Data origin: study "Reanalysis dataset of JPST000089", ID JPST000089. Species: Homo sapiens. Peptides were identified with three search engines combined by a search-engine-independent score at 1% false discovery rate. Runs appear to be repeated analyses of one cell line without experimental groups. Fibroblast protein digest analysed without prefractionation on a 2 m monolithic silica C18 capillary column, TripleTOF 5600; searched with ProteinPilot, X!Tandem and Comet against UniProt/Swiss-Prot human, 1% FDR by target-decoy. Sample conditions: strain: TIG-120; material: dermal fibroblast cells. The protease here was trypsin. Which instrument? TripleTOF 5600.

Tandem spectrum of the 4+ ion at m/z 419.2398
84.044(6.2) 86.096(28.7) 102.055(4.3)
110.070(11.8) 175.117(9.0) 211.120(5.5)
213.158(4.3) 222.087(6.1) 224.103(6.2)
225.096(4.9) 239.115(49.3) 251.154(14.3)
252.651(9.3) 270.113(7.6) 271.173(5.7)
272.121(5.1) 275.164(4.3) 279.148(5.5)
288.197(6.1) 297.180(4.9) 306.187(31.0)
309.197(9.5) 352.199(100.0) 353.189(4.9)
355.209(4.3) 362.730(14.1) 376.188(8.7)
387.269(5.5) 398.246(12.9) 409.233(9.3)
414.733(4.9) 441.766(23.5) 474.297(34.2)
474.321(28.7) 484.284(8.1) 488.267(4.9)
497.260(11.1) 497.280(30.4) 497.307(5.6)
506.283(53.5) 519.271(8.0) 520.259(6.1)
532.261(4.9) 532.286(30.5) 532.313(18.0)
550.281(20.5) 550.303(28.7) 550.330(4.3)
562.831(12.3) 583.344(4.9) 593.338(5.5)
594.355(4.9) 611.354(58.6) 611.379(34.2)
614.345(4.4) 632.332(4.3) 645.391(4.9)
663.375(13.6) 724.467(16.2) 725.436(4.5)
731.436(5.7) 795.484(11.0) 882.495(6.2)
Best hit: THLPTIESAIHSVLR
P(correct): 99%
Close rivals: -
PTMs: none
Matched intensity: 67%
From protein: Isoform 4 of Inhibitor of nuclear factor kappa-B kinase-interacting protein (IKBIP, Q70UQ0-4)
Species: Homo sapiens
Annotated peaks: b3+ 352.199, y5+ 611.354, y9++ 506.283, b2+ 239.115, y4+ 474.297, y5++ 306.187, b10++ 532.286, y9-H2O++ 497.280, b5+ 550.303, L/I immonium 86.096, y8++ 441.766, y6++ 362.730, b6+ 663.375, y7++ 398.246, y10++ 562.831, H immonium 110.070, y7+ 795.484, y11+++ 409.233, y1+ 175.117, E-H2O immonium 84.044, y2+ 288.197, y2-NH3+ 271.173, a2+ 211.120, y3+ 387.269, int. HS 225.096, y5-H2O++ 297.180, p-H2O++++ 414.733, int. VL 213.158, E immonium 102.055